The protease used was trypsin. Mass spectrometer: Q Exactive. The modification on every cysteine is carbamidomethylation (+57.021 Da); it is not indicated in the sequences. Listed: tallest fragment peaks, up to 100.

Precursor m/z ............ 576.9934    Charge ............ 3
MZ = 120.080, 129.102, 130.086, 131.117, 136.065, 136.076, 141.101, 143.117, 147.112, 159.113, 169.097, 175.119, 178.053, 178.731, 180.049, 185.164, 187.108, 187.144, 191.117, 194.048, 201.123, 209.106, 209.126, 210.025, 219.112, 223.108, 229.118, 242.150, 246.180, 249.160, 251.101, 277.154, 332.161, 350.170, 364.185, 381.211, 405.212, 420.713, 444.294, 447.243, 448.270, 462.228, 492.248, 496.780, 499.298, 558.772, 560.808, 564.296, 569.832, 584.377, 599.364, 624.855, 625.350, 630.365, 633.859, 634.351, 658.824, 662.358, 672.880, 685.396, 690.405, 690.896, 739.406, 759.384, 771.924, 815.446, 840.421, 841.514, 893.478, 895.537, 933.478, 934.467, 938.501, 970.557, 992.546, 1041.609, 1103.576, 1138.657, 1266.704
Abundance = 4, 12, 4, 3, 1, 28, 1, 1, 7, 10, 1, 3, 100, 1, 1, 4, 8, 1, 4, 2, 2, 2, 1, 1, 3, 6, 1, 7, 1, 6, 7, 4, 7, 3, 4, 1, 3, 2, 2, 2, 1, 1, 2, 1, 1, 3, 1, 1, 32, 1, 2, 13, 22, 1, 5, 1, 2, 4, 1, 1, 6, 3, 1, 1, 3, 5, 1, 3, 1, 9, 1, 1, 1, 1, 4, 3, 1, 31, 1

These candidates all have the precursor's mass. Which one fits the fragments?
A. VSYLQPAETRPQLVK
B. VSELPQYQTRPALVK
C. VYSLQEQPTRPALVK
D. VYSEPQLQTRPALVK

Select A (VSYLQPAETRPQLVK). Ion matches (b and y): 15 for A, 5 for B, 9 for C and 5 for D.

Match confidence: 99%
Annotated peaks:
129.102  y1-H2O
130.086  y1-NH3
136.076  Imm-Y
147.112  y1
159.113  a2
169.097  b2-H2O
187.108  b2
223.108  internal SY-CO
242.150  internal LQ
246.180  y2
249.160  internal YL-CO
251.101  internal SY
277.154  internal YL
332.161  b3-H2O
350.170  b3
364.185  internal SYL
405.212  internal YLQ
564.296  b10-H2O++
569.832  y10++
584.377  y5
624.855  y11-H2O++
625.350  y11-NH3++
633.859  y11++
690.405  y12++
771.924  y13++
815.446  y14++
841.514  y7
970.557  y8
1041.609  y9
1138.657  y10
1266.704  y11